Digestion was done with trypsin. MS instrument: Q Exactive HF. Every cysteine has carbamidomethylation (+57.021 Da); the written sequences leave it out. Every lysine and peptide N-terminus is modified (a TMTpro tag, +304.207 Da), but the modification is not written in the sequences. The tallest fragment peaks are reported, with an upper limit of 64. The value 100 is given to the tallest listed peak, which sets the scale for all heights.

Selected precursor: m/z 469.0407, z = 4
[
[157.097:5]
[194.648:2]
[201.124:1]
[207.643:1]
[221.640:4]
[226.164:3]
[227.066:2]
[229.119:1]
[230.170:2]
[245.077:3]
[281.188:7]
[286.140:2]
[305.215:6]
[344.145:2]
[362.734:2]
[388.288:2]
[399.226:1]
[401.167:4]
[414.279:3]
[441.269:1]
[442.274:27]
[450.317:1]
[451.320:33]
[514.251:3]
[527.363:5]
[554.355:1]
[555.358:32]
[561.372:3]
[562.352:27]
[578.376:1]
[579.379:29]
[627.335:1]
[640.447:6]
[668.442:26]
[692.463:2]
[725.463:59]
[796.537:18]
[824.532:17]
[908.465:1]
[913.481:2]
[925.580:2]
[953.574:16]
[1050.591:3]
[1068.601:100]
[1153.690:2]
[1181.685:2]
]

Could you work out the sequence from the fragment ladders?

The neutral mass of the precursor (m/z 469.0407, 4+) is 1872.134 Da.

y ladder as read from the C-terminus, with water plus a proton (19.018) as the base:
y1 451.320: +432.302 = K(+304.21)
y2 579.379: +128.059 = Q
y3 692.463: +113.084 = L/I
Delta mass, final y ion to intact peptide (MH+): 1180.68 = a gap, not read here

Reading the b ions from the N-terminus, with a proton (1.007) as the start:
b1 442.274: +441.267 = H with the terminal +304.21
b2 555.358: +113.084 = L/I
b3 668.442: +113.084 = L/I
b4 725.463: +57.021 = G
b5 824.532: +99.069 = V
b6 953.574: +129.042 = E
b7 1068.601: +115.027 = D
b8 1181.685: +113.084 = L/I
From the last b ion to the whole peptide (MH+ - H2O): 673.45 = a gap, not read here

The match is HLLGVEDLLQK (calculated mass 1872.133 Da). The masses do not tell L from I, so that choice is not read from the ladders.

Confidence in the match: 0.99
Peak annotations: 157.097 (GV internal) | 201.124 (VE-28 internal) | 221.640 (b1^2) | 226.164 (y1^2) | 227.066 (ED-18 internal) | 229.119 (VE internal) | 245.077 (ED internal) | 286.140 (GVE internal) | 305.215 (tag ion) | 344.145 (VED internal) | 399.226 (LGVE internal) | 401.167 (GVED internal) | 414.279 (a1) | 442.274 (b1) | 451.320 (y1) | 527.363 (a2) | 555.358 (b2) | 561.372 (y2-18) | 562.352 (y2-17) | 579.379 (y2) | 640.447 (a3) | 668.442 (b3) | 692.463 (y3) | 725.463 (b4) | 796.537 (a5) | 824.532 (b5) | 925.580 (a6) | 953.574 (b6) | 1050.591 (b7-18) | 1068.601 (b7) | 1153.690 (a8) | 1181.685 (b8)